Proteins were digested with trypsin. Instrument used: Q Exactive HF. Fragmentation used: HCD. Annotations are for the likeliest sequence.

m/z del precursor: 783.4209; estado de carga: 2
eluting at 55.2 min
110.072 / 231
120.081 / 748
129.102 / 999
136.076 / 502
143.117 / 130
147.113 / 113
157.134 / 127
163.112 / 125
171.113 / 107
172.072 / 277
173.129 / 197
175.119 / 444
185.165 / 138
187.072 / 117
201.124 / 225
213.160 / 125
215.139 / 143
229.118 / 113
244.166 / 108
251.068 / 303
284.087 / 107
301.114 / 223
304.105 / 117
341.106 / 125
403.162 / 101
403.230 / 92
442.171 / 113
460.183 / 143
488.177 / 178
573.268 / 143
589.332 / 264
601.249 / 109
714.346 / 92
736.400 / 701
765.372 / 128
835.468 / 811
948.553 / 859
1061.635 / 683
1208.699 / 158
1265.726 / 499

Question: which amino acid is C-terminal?
Arginine, written R.

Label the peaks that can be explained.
[(175.119, "y1 +R"), (403.230, "y3 +ID"), (589.332, "y5 +SV"), (736.400, "y6 +F"), (835.468, "y7 +V"), (948.553, "y8 +L"), (1061.635, "y9 +L"), (1208.699, "y10 +F"), (1265.726, "y11 +G"), (172.072, "b2 +NG"), (301.114, "b3 +E"), (284.087, "b3-NH3"), (341.106, "b4-NH3"), (488.177, "b5-NH3"), (714.346, "b7-NH3"), (185.165, "int. LV-CO"), (187.072, "int. GE"), (201.124, "int. ID-CO"), (213.160, "int. LV"), (229.118, "int. ID"), (120.081, "Imm-F")]

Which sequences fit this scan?
* NGEGFLLVFSVIDR (0.99)